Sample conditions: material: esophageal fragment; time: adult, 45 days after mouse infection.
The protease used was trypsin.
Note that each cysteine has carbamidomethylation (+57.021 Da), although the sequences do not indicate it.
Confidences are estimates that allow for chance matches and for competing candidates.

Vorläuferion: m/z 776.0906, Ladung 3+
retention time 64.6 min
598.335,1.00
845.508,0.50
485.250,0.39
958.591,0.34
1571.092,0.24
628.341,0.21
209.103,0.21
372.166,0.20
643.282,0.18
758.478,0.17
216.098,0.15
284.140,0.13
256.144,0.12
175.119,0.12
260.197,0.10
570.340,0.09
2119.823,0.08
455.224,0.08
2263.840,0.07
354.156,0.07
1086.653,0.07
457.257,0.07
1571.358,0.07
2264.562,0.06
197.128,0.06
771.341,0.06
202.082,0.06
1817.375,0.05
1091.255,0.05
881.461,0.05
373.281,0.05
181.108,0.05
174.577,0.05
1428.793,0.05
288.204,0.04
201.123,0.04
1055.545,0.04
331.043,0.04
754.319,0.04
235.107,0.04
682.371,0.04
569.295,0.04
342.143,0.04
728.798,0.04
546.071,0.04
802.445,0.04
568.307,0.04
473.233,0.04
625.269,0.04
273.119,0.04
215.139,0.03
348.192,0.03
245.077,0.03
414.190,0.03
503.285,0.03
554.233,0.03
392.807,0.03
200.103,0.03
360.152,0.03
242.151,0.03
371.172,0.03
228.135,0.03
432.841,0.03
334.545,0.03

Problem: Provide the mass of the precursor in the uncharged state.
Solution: 2325.250 Da, found by subtracting 1.00728 from the m/z and multiplying the difference by 3.

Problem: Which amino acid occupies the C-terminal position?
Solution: Lysine, K.

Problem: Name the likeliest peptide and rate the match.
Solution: HAYLIPWSSNAQISGNTLILK, near certain

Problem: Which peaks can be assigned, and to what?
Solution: a(2) at 181.108 | internal TL-H2O at 197.128 | internal AQ at 200.103 | internal IS at 201.123 | internal SN at 202.082 | b(2) at 209.103 | internal TL at 215.139 | internal NT at 216.098 | internal AY at 235.107 | internal QI at 242.151 | internal PW-CO at 256.144 | y(2) at 260.197 | internal SNA at 273.119 | internal PW at 284.140 | internal AYL at 348.192 | b(3)-H2O at 354.156 | internal SSNA at 360.152 | internal PWS at 371.172 | b(3) at 372.166 | y(3) at 373.281 | a(4) at 457.257 | b(4) at 485.250 | y(11)-H2O(2+) at 570.340 | b(5) at 598.335 | internal PWSSNA at 643.282 | y(7) at 758.478 | y(8) at 845.508 | b(7) at 881.461 | y(9) at 958.591 | y(10) at 1086.653

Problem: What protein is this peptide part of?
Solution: Basement membrane-specific heparan sulfate proteoglycan core protein (A0A5K4F322), residues 5772 to 5792; it is shared, with other genes numbering 1.

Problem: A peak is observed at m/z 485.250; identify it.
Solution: m/z 485.250 corresponds to b(4), i.e. the first 4 residues (HAYL), charge 1+.

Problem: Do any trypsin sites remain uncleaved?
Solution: Count: 0.

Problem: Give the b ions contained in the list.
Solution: b2, b3, b4, b5 and b7.